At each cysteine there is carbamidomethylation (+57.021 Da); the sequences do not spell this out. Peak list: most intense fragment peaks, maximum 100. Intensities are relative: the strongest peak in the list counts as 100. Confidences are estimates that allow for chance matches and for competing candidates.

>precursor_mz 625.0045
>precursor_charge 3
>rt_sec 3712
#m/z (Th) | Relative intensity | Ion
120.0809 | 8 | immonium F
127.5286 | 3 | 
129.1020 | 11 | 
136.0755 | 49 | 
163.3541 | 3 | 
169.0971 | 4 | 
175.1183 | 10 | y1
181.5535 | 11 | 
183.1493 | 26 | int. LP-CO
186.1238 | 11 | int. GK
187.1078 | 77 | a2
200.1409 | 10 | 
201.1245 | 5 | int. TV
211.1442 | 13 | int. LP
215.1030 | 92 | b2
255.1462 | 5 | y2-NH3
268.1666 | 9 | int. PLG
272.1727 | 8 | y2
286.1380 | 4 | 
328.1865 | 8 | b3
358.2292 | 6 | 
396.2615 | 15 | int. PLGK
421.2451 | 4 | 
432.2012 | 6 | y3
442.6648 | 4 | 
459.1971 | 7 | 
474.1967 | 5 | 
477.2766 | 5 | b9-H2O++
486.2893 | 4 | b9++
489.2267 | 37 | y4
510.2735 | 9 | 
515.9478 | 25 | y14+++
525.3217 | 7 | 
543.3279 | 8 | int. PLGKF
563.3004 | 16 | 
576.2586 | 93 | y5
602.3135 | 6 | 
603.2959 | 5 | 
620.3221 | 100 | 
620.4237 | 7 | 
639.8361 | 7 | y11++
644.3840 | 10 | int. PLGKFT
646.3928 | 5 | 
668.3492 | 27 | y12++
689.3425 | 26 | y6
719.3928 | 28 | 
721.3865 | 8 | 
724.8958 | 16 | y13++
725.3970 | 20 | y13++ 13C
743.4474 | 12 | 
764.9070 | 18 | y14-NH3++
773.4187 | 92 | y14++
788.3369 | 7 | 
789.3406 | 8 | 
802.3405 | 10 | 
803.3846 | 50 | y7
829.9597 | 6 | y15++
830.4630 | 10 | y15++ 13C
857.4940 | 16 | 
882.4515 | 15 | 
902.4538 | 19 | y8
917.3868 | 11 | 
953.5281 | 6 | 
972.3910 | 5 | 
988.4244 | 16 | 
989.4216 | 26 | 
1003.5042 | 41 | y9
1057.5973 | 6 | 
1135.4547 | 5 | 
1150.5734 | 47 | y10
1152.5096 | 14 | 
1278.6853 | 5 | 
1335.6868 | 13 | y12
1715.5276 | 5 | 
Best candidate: DVLPLGKFTVNLSGCPR
Match confidence: 99%
PTMs: only the fixed ones
Monoisotopic mass: 1871.9928 Da
Error: -0.6 ppm
Explained intensity: 64%
Bonds covered: 15 of 16
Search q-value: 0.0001
From protein: Mini-chromosome maintenance complex-binding protein (MCMBP, Q9BTE3)
Position in protein: 382-398
Taxon: Homo sapiens
Residues whose order the peaks leave open: D1-V2
Probable second peptide in the scan: WPDFNQEAYVGGTMVR, charge 3, m/z 623.96; its peaks: y5 563.3004 | y6 620.3221 | y7 719.3928 | b6 788.3369 | y8 882.4515 | b7 917.3868 | b8 988.4244

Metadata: The sample under study is from Homo sapiens. Sample conditions: strain: HAP1; material: cells; genotype: ADO knockout, transfected with JUNB-FLAG plasmid; health: chronic myelogenous leukemia derived cell line; treatment: non-targeting control siRNA; dose: 25 nM siRNA; medium: IMDM; extract: JUNB-FLAG immunoprecipitation (Flag-Trap), Arg-C digest. The peptide ions were fragmented by HCD; the mass spectrometer was Orbitrap Eclipse.